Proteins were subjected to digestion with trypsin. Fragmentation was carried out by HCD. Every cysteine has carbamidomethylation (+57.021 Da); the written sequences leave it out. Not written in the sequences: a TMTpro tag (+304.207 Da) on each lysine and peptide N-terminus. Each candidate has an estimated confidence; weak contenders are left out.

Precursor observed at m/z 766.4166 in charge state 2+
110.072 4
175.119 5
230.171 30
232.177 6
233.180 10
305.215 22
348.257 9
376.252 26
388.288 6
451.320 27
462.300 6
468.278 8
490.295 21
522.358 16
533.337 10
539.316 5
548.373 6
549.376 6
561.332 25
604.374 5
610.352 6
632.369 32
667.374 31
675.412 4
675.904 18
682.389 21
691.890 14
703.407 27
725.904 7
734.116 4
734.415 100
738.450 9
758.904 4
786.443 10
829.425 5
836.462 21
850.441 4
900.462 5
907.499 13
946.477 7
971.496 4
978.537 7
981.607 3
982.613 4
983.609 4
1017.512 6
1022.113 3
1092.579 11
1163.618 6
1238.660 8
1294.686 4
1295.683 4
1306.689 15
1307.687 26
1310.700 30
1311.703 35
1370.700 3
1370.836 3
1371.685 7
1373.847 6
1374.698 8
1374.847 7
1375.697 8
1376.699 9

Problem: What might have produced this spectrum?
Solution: ANAAAM[Oxidation]CAK 99%

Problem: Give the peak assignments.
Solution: intact tag 305.22, a1 348.26, b1 376.25, y1 451.32, a2 462.30, b2 490.30, y2 522.36, a3 533.34, b3 561.33, a4 604.37, b4 632.37, a5 675.41, y3 682.39, b5 703.41, p-CH4SO^2 734.42, b6-CH4SO 786.44, y4 829.43, y5-CH4SO 836.46, b6 850.44, y5 900.46, y6-CH4SO 907.50, b7-CH4SO 946.48, y6 971.50, y7-CH4SO 978.54, b8-CH4SO 1017.51, y8-CH4SO 1092.58

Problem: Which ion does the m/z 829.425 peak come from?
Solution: What appears at m/z 829.425 is y4, namely the last 4 residues (MCAK), charge 1+.

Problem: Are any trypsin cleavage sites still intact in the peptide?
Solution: No missed cleavages.

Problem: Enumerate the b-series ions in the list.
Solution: b1, b2, b3, b4, b5 and b6.